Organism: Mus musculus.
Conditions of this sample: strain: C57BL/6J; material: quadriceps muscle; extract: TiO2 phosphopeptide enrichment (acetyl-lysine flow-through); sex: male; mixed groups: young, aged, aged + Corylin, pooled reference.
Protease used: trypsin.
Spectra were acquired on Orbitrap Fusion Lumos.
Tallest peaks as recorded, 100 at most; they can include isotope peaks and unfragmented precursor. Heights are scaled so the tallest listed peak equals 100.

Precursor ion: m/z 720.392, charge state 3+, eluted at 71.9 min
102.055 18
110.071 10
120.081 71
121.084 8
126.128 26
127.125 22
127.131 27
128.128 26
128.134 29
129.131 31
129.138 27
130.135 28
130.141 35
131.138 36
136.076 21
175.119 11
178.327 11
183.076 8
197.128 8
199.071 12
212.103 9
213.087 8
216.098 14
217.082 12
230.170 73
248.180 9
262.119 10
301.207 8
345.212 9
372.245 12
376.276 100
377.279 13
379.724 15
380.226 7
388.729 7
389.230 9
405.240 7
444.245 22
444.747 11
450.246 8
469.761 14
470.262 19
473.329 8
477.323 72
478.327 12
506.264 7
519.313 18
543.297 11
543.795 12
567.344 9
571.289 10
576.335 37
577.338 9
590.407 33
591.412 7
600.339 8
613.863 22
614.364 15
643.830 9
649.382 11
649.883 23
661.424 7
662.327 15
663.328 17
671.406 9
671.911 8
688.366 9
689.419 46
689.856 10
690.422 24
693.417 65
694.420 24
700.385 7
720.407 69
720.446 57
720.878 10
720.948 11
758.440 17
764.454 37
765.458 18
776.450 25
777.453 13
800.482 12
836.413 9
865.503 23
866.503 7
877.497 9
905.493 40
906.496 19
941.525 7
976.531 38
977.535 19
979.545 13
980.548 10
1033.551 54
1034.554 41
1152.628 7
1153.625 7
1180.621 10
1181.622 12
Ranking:
  (tmt)-AAFGLSEAGFNTACLTK(tmt)	99%
Modified residues: a TMT 6/10/11-plex tag on the N-terminus and a TMT 6/10/11-plex tag on K17
Chemical formula: C91[13C]8H157N21[15N]2O28S
Calculated mass: 2158.1498 Da
Share of listed intensity explained: 70%
Cleavages seen: 16 of 16
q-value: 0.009
Measured neutral mass: 2158.154 Da
Residues whose order the peaks leave open: none
Annotated peaks: Imm-E at 102.055, Imm-F at 120.081, Imm-F M+1 at 121.084, reporter ion at 126.128, reporter ion at 127.125, reporter ion at 127.131, reporter ion at 128.128, reporter ion at 128.134, reporter ion at 129.131, reporter ion at 129.138, reporter ion at 130.135, reporter ion at 130.141, reporter ion at 131.138, internal SE-H2O at 199.071, internal NT at 216.098, internal SE at 217.082, intact tag at 230.170, internal FN at 262.119, b1+ at 301.207, b2+ at 372.245, y1+ at 376.276, y1+ M+1 at 377.279, y2+ at 477.323, y2+ M+1 at 478.327, b3+ at 519.313, b4+ at 576.335, b4+ M+1 at 577.338, y3+ at 590.407, y3+ M+1 at 591.412, a5+ at 661.424, b5-H2O+ at 671.406, b5+ at 689.419, b5+ M+1 at 690.422, y4+ at 693.417, y4+ M+1 at 694.420, b6-H2O+ at 758.440, y5+ at 764.454, y5+ M+1 at 765.458, b6+ at 776.450, b6+ M+1 at 777.453, y6+ at 865.503, y6+ M+1 at 866.503, a7+ at 877.497, b7+ at 905.493, b7+ M+1 at 906.496, b8+ at 976.531, b8+ M+1 at 977.535, y7+ at 979.545, y7+ M+1 at 980.548, b9+ at 1033.551, b9+ M+1 at 1034.554, a10+ at 1152.628, a10+ M+1 at 1153.625, b10+ at 1180.621, b10+ M+1 at 1181.622